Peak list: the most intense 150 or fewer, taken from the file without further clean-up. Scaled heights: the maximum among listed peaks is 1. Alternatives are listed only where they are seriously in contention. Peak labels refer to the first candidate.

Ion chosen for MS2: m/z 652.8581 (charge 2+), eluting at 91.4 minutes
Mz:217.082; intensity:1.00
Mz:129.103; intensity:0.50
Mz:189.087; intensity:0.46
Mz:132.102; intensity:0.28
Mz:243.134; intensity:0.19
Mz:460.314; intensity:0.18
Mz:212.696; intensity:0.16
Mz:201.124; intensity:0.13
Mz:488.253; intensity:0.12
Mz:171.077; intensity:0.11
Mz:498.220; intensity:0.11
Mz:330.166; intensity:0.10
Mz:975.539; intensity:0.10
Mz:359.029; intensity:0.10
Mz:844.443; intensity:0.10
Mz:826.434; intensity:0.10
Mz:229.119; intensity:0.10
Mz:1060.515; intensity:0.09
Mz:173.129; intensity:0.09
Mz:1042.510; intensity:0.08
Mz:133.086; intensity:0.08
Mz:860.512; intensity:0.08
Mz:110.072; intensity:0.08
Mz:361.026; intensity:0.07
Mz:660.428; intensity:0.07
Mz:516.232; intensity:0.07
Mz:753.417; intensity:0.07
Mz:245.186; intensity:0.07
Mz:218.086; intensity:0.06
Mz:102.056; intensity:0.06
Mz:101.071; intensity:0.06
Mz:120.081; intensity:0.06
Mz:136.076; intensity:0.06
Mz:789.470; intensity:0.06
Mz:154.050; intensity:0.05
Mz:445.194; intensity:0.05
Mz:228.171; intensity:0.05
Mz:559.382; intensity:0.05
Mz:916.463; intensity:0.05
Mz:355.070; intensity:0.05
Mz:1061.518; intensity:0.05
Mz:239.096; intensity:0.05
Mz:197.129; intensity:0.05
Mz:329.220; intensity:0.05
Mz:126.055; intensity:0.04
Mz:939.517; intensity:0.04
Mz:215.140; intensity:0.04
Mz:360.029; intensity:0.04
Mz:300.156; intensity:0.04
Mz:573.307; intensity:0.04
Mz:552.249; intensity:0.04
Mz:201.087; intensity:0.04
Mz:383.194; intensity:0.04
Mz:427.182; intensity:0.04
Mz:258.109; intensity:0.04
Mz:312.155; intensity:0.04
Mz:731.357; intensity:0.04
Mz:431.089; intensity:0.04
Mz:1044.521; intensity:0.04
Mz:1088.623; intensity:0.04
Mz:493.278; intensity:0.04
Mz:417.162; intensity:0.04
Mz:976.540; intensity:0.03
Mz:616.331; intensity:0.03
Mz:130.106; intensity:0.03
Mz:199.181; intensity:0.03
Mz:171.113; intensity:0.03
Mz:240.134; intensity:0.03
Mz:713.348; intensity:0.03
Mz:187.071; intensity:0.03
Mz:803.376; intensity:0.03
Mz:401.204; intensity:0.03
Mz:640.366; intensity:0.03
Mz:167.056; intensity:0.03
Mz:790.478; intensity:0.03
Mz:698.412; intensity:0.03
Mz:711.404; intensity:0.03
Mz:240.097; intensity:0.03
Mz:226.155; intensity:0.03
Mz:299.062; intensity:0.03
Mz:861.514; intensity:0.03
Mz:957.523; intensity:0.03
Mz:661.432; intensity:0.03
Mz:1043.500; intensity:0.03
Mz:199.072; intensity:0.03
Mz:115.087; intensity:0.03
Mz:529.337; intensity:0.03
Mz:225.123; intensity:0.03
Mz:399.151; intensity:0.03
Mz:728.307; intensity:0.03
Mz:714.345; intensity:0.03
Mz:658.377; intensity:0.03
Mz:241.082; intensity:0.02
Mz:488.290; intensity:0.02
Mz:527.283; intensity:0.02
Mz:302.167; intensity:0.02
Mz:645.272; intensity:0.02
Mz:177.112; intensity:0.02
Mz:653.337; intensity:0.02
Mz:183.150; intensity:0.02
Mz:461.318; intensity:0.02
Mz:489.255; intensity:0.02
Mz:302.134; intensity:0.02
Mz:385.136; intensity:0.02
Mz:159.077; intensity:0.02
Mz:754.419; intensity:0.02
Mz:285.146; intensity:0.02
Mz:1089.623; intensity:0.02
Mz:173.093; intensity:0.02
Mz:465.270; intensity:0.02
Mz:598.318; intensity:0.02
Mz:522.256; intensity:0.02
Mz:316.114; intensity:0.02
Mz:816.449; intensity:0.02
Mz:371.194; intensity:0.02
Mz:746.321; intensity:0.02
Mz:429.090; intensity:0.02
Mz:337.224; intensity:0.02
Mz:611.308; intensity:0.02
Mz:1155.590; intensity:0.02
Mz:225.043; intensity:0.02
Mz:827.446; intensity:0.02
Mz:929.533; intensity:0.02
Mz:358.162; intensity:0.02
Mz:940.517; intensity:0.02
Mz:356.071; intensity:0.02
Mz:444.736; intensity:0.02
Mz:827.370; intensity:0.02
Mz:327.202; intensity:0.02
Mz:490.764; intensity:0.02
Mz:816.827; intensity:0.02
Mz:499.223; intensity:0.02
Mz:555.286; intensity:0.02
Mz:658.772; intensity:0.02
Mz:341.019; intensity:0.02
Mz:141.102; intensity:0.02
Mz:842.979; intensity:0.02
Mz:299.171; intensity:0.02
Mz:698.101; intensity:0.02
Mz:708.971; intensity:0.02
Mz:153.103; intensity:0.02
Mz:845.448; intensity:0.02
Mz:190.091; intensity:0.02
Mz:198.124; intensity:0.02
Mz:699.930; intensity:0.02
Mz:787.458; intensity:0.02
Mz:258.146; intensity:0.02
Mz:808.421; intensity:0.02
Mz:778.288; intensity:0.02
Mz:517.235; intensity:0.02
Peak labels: 217.082 [b(2)]; 189.087 [a(2)]; 132.102 [y(1)]; 243.134 [internal EL]; 460.314 [y(4)]; 201.124 [internal TV]; 498.220 [b(5)-H2O]; 330.166 [b(3)]; 975.539 [y(9)]; 229.119 [internal LD]; 1060.515 [b(10)]; 173.129 [internal TV-CO]; 1042.510 [b(10)-H2O]; 860.512 [y(8)]; 660.428 [y(6)]; 516.232 [b(5)]; 245.186 [y(2)]; 218.086 [b(2)+i]; 102.056 [immonium E]; 789.470 [y(7)]; 445.194 [b(4)]; 228.171 [internal VK]; 559.382 [y(5)]; 1061.518 [b(10)+i]; 329.220 [internal TVK]; 215.140 [internal EL-CO]; 300.156 [internal LDA]; 201.087 [internal AE]; 427.182 [b(4)-H2O]; 312.155 [b(3)-H2O]; 1088.623 [y(10)]; 417.162 [internal DAET]; 976.540 [y(9)+i]; 187.071 [internal DA]; 401.204 [internal AETV]; 790.478 [y(7)+i]; 861.514 [y(8)+i]; 957.523 [y(9)-H2O]; 661.432 [y(6)+i]; 1043.500 [b(10)-NH3]; 199.072 [b(2)-H2O]; 225.123 [internal EL-H2O]; 728.307 [b(7)-H2O]; 645.272 [b(6)]; 461.318 [y(4)+i]; 302.134 [internal AET]; 159.077 [internal DA-CO]; 1089.623 [y(10)+i]; 173.093 [internal AE-CO]; 316.114 [internal DAE]; 746.321 [b(7)]; 1155.590 [b(11)-H2O]; 358.162 [internal ELD]; 827.370 [b(8)-H2O]; 499.223 [b(5)-H2O+i]; 190.091 [a(2)+i]; 517.235 [b(5)+i]
Best candidate: SELDAETVKSIL
Est. probability: 90%
Modified residues: none
Chemical formula: C56H97N13O22
Monoisotopic mass: 1303.6871 Da
Order taken from the database: S1-E2, K9-S10

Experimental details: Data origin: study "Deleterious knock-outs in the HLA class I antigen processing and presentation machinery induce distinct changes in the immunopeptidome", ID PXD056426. The sample comes from Homo sapiens. Recorded for this sample: strain: HAP1; material: cultured cells; extract: HLA class I immunopeptides (W6/32 immunoprecipitation). Which protease was used? None; the peptides were measured undigested. Measured on Q Exactive HF (HCD).